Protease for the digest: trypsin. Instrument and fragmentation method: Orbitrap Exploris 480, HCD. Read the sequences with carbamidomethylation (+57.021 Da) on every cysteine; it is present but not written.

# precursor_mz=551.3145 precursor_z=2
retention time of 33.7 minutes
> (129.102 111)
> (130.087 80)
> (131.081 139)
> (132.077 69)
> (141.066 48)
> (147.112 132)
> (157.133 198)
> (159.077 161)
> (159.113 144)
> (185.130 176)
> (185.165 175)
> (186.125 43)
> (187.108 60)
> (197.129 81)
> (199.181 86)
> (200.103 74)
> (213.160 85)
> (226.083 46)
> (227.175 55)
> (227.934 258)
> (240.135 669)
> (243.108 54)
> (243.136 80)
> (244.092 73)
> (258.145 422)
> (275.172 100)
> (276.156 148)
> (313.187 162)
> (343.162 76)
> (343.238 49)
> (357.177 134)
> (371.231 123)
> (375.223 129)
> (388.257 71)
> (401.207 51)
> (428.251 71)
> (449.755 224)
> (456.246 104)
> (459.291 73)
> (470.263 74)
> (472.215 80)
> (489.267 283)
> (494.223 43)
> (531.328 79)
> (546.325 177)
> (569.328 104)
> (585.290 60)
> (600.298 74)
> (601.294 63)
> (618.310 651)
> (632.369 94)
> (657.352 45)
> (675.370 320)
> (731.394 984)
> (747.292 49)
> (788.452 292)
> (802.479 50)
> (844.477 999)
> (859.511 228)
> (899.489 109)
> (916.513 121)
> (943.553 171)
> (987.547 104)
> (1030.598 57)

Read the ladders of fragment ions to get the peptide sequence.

Neutral mass 1100.614 Da (precursor m/z 551.3145, 2+).

The y series is read from the C-terminus and starts from water plus a proton (19.018):
y1 147.112: +128.094 = K
y2 276.156: +129.044 = E
y3 375.223: +99.067 = V
y4 489.267: +114.044 = N
y5 618.310: +129.043 = E
y6 731.394: +113.084 = L/I
y7 844.477: +113.083 = L/I
y8 943.553: +99.076 = V
Beyond the last y ion, up to the whole peptide (MH+): 158.07 = a mass that would fit A + S, or G + T

The b ions, taken from the N-terminus, build up from a proton (1.007):
b2 159.077: +158.070 = a mass that would fit A + S, or G + T
b3 258.145: +99.068 = V
b4 371.231: +113.086 = L/I

From these steps alone: <gap 158.070>VLLENVEK. L stands for leucine or isoleucine, which have the same mass.

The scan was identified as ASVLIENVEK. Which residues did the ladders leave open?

Gap 158.070 -> AS (158.069)
The whole peptide comes to 1100.608 Da, against 1100.614 measured.

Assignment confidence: confident, 99%
Identified fragments:
129.102,y1-H2O
130.087,y1-NH3
131.081,a2
141.066,b2-H2O
147.112,y1
159.077,b2
159.113,internal SV-CO
185.165,internal VL-CO
187.108,internal SV
199.181,internal LI-CO
213.160,internal VL
226.083,internal EN-H2O
227.175,internal LI
240.135,b3-H2O
243.136,internal IE
244.092,internal EN
258.145,b3
276.156,y2
343.162,internal ENV
357.177,internal IEN
371.231,b4
375.223,y3
456.246,internal IENV
470.263,internal LIEN
489.267,y4
600.298,y5-H2O
618.310,y5
731.394,y6
844.477,y7
943.553,y8
Likely co-fragmented peptide: LAQLESALQK/2 at m/z 550.82, with b2 185.130, y2 275.172, b3 313.187, y3 388.257, y4 459.291, y5 546.325, y6 675.370, y7 788.452, y8 916.513, y9 987.547